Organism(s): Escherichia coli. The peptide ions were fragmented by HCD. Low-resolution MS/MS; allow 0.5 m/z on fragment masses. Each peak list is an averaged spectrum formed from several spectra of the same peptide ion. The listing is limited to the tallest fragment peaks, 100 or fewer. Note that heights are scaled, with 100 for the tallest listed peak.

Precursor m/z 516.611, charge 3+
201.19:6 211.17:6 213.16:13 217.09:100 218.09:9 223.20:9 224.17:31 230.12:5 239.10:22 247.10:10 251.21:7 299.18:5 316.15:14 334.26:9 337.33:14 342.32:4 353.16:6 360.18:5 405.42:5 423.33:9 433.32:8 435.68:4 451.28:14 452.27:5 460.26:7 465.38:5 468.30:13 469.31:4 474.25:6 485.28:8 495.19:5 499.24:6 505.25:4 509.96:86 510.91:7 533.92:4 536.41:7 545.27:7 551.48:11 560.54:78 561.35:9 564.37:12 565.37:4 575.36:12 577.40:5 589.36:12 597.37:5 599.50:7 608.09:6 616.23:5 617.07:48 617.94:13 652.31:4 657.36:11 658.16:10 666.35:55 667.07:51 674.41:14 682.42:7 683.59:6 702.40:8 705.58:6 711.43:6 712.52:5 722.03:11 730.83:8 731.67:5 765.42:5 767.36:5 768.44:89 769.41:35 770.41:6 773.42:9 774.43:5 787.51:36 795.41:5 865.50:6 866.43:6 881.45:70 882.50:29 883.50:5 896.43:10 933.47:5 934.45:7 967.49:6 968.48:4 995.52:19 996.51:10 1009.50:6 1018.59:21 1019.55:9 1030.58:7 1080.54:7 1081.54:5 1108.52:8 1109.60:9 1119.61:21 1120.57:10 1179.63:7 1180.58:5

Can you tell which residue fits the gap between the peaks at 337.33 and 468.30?
Gap: 130.97 | Match: methionine (M) | Residue mass: 131.04

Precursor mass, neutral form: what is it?
It is 1546.811 Da, since (m/z − 1.00728) × 3 gives that value.

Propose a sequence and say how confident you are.
1. SEVLTHIGNEML(+6)AK	confident, 99%

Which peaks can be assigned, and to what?
217.09: b2
316.15: b3
337.33: y3
451.28: y4-NH3
452.27: y4-NH3 isotope
468.30: y4
469.31: y4 isotope
509.96: y9++
551.48: y10-H2O++
560.54: y10++
597.37: y5
617.07: y11++
711.43: y6
722.03: y13-H2O++
768.44: y7
769.41: y7 isotope
881.45: y8
882.50: y8 isotope
933.47: b9-H2O
1018.59: y9
1019.55: y9 isotope
1080.54: b10
1081.54: b10 isotope
1119.61: y10
1120.57: y10 isotope